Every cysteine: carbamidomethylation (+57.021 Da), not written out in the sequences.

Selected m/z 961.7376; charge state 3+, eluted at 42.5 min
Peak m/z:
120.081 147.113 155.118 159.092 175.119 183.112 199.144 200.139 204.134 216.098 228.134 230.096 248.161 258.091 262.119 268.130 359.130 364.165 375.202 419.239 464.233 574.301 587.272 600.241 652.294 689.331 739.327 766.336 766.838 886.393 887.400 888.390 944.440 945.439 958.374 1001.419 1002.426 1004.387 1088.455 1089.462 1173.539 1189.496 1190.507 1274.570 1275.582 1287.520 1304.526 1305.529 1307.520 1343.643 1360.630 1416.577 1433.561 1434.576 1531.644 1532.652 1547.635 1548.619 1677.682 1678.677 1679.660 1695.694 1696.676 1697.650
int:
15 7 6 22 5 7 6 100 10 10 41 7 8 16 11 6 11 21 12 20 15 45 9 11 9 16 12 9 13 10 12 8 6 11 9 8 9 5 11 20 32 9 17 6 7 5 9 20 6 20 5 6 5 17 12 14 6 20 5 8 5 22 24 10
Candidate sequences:
1) SQCCSSLGAAWGSPCTPCQVDPICGK (fairly high, 90%)
PTMs: only the fixed ones
Molecular formula: C116H183N35O41S5
Precursor mass error: -0.2 ppm
Matched intensity: 25%
Bonds covered: 9 of 25
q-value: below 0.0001
Source protein: Fibrillin-1 (FBN1, P98133)
Position in protein: 873-898
Neutral mass: 2882.191 Da
Order not shown by the fragments: S1-Q2, C3-S13, P14-C15, P17-V20, P22-I23
Fragment annotation:
147.113: y1
159.092: imm(W)
204.134: y2
216.098: b2
364.165: y3
574.301: y5
587.272: y10^2+
600.241: PCQVD internal
689.331: y6
766.336: y13^2+
766.838: y13^2+ 13C
1004.387: b10-H2O
1173.539: y10
1274.570: y11
1275.582: y11 13C
Probably co-isolated: NIFNEDTSDFSGMSETK/2 at m/z 961.40, with b2 228.134, y2 248.161, b3 375.202, y4 464.233, y6 652.294, y7 739.327, y8 886.393, y9 1001.419, y10 1088.455, y11 1189.496, y12 1304.526

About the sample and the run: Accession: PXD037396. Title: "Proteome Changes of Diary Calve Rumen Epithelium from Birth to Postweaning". Derived from Bos taurus. Recorded for this sample: strain: Holstein; material: rumen epithelium. The proteins had been digested by trypsin. Data were collected with HCD fragmentation on Q Exactive HF.